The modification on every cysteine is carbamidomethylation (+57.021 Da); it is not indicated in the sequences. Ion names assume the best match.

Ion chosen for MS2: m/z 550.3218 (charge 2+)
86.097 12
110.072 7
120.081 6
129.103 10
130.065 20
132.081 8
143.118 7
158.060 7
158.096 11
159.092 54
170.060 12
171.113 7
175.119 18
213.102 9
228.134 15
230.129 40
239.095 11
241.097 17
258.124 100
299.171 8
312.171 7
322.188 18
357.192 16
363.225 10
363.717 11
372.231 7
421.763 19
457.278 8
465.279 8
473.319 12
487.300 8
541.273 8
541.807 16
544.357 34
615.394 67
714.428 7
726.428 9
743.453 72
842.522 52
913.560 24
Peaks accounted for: 258.124 = b2, 743.453 = y7, 615.394 = y6, 159.092 = W immonium, 842.522 = y8, 230.129 = a2, 544.357 = y5, 913.560 = y9, 421.763 = y8^2, 541.807 = prec-NH3^2, 357.192 = b3, 228.134 = int VQ, 473.319 = y4, 363.717 = y7-NH3^2, 129.103 = y1-H2O, 726.428 = y7-NH3, 457.278 = y9^2, 299.171 = int AVQ, 171.113 = int AV, 372.231 = y7^2, 143.118 = int AV-CO
Possible peptides:
1. WAVQAAAVRK - 0.99
Modifications: none
Explained intensity: 74%
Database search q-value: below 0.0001
Neutral mass: 1098.629 Da
Order not shown by the fragments: A7-K10

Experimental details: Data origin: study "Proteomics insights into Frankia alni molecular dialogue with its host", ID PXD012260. The sample derives from Frankia alni ACN14a. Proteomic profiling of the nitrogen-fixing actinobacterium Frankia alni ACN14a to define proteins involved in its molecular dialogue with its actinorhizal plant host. Experimental condition: strain: ACN14a. Digestion enzyme: trypsin. Acquisition instrument: Q Exactive.